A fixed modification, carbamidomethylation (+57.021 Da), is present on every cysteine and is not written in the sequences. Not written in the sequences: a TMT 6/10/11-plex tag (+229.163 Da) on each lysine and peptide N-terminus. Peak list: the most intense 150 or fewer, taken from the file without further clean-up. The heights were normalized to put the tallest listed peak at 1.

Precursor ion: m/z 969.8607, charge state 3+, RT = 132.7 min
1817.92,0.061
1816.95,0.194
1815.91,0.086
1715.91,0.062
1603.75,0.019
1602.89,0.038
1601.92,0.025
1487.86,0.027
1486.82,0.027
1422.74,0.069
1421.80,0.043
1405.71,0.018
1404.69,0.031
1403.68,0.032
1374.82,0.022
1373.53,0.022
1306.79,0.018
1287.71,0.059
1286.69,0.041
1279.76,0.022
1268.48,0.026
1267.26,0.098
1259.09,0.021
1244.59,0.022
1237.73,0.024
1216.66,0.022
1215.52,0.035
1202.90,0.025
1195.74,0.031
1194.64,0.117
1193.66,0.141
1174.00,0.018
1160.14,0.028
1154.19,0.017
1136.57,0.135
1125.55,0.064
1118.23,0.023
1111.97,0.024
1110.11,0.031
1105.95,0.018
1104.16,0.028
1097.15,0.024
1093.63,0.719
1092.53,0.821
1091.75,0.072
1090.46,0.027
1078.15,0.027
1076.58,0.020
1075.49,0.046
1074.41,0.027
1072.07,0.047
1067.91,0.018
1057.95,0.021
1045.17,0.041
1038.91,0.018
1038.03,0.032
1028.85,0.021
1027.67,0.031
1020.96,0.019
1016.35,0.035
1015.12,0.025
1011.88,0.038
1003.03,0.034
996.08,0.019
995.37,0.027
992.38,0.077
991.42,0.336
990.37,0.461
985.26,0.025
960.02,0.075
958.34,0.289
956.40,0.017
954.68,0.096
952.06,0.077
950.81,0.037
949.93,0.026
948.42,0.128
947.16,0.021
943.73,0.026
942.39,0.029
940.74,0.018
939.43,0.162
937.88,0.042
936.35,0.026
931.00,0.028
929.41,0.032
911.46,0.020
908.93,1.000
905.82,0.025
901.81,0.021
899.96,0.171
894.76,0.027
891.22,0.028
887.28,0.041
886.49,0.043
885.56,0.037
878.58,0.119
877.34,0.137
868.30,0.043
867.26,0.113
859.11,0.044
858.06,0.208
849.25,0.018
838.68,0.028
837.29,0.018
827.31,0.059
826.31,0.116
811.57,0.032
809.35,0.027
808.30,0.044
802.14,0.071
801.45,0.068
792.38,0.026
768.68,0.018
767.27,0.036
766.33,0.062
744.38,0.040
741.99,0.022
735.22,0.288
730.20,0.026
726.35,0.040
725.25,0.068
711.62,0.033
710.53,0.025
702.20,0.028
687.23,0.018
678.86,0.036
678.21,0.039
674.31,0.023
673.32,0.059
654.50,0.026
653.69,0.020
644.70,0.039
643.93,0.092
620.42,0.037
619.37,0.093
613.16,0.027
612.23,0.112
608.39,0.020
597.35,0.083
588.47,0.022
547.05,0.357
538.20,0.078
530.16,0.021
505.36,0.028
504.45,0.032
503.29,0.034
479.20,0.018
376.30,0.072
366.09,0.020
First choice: SWGLGFLPQASIDLTPQTFNEK (99%)
Formula: C129[13C]8H209N29[15N]2O38; Bond coverage: 16 of 21; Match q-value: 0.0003; Protein match: DnaJ homolog subfamily C member 10 (Dnajc10, Q9DC23); Species: Mus musculus; Observed mass: 2906.560 Da; Stretches of unproven order: S1-W2, G3-L4, P8-Q9, D13-L14, N20-E21
Fragment matches: 376.30 y1+, 503.29 b2+, 547.05 y7++, 597.35 y8++, 619.37 y3+, 620.42 y3+ isotope, 643.93 b10++, 673.32 b4+, 674.31 b4+ isotope, 730.20 b5+, 735.22 b12-H2O++ or b12-NH3++, 766.33 y4+, 767.27 y4+ isotope, 858.06 b14++, 867.26 y5+, 868.30 y5+ isotope, 877.34 b6+, 899.96 b15-H2O++ or b15-NH3++, 908.93 b15++, 948.42 b16-H2O++ or b16-NH3++, 990.37 b7+, 991.42 b7+ isotope, 995.37 y6+, 1092.53 y7+, 1093.63 y7+ isotope, 1136.57 b19-H2O++ or b19-NH3++, 1193.66 y8+, 1194.64 y8+ isotope, 1215.52 b9+, 1216.66 b9+ isotope, 1286.69 b10+, 1373.53 b11+, 1403.68 y10-H2O+, 1421.80 y10+, 1486.82 b12+, 1487.86 b12+ isotope, 1815.91 b15+

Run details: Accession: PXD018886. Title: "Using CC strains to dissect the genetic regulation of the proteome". Sample: Mus musculus. Sample conditions: material: liver; strain: Collaborative Cross inbred strains (mixed); mixed: 10 Collaborative Cross mice of both sexes plus pooled reference channel. Cleaved with trypsin. Instrument = Orbitrap Fusion Lumos; fragmentation = CID. Low-resolution MS/MS; allow 0.5 m/z on fragment masses.